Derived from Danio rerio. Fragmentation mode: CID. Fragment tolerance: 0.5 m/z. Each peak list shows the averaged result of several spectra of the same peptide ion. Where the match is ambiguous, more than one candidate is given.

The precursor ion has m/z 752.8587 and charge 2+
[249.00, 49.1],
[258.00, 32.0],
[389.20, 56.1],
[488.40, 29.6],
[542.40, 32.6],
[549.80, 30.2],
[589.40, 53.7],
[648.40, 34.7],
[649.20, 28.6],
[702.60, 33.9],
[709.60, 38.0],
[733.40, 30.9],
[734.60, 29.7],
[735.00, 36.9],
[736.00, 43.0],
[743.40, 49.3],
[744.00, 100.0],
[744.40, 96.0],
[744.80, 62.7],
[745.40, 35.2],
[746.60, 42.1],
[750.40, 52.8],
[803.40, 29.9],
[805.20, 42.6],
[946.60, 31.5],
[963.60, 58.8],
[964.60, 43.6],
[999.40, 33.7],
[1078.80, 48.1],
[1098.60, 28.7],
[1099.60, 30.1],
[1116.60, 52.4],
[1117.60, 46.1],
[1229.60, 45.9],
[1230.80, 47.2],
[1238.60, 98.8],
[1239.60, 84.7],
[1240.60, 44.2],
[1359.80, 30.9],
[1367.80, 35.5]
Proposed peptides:
- HEC[Carbamidomethyl]DNFITVIEK, probability 0.99
Formula: C65H101N17O22S | Matched intensity: 50% | Cleavages seen: 9 of 11 | Order not shown by the fragments: N5-F6, E11-K12
Marked peaks:
* 389.20 = y3
* 488.40 = y4
* 542.40 = b4
* 589.40 = y5
* 702.60 = y6
* 744.00 = p-H2O(2+)
* 803.40 = b6
* 963.60 = y8
* 964.60 = y8 13C
* 999.40 = b8-H2O
* 1078.80 = y9
* 1098.60 = b9-H2O
* 1116.60 = b9
* 1117.60 = b9 13C
* 1229.60 = b10
* 1238.60 = y10
* 1239.60 = y10 13C
* 1367.80 = y11